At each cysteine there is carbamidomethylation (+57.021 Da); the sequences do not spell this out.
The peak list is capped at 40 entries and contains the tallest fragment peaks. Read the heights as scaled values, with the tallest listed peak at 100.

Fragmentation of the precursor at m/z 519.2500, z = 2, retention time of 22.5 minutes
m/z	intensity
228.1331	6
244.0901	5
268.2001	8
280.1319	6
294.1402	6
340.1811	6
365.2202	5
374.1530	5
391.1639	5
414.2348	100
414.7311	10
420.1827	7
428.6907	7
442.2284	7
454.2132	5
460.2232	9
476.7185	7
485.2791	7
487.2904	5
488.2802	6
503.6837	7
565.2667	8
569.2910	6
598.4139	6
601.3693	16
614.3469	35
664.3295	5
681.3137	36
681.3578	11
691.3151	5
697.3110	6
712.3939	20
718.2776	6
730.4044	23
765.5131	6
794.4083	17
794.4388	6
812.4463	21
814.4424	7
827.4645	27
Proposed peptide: ENIDSNFAK
Assignment confidence: good, 90%
PTMs: none
Formula: C44H68N12O17
Monoisotopic mass: 1036.4825 Da
Explained intensity: 13%
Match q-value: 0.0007
Protein match: DNA polymerase-3 subunit delta (SAMN05444388_108164, A0A1M5RIQ4)
Protein's organism: Flavobacterium johnsoniae
Explained peaks:
365.2202,y3
681.3137,y6
794.4083,y7
244.0901,b2

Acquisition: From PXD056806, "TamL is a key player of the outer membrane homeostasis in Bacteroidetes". This one is from Flavobacterium johnsoniae. For digestion, trypsin was used. What were the spectra measured on? timsTOF Pro.